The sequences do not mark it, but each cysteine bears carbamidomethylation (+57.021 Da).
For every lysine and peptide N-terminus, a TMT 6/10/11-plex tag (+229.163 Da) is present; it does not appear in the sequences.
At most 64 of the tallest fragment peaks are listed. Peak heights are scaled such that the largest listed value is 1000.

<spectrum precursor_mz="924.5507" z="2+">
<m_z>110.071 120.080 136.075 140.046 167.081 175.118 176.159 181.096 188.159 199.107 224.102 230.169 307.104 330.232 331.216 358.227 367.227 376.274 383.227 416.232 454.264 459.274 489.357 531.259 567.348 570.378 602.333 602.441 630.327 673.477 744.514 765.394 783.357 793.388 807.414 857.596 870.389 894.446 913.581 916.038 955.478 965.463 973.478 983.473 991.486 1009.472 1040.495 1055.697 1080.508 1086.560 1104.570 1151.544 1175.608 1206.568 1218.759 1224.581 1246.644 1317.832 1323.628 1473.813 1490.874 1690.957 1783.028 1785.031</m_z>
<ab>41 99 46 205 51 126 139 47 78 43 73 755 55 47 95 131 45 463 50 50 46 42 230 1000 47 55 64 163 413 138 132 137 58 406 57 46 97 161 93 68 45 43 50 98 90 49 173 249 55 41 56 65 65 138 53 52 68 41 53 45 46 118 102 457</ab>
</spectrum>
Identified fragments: 376.274: y1+ | 489.357: y2+ | 602.441: y3+ | 673.477: y4+ | 744.514: y5+ | 857.596: y6+ | 1055.697: y8+ | 1218.759: y9+ | 1317.832: y10+ | 416.232: b2+ | 531.259: b3+ | 630.327: b4+ | 793.388: b5+ | 991.486: b7+ | 1104.570: b8+ | 1175.608: b9+ | 1246.644: b10+ | 973.478: b7-H2O+ | 1086.560: b8-H2O+ | 331.216: a1+ | 602.333: a4+ | 765.394: a5+ | 181.096: internal-PT-H2O | 199.107: internal-PT | 383.227: internal-PTLA | 454.264: internal-PTLAA | 567.348: internal-PTLAAL | 136.075: imm Y | 230.169: cleaved tag
Best candidate: EGDVYPTLAALLK
Probability correct: 99%
Could also be: none
Modified residues: only the fixed ones
Molecular formula: C80[13C]8H144N16[15N]2O24
Calculated mass: 1847.0810 Da
Intensity explained: 61%
Bonds covered: 10 of 12
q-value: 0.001
Taxon: Nematostella vectensis
Neutral mass: 1847.087 Da
Specificity: one end was not made by the enzyme
Order not fixed by the main ion series: E1-G2, P6-T7

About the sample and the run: This one is from Nematostella vectensis. The sample: material: decellularized mesoglea (extracellular matrix). Protein digestion was performed with trypsin. MS instrument: Q Exactive.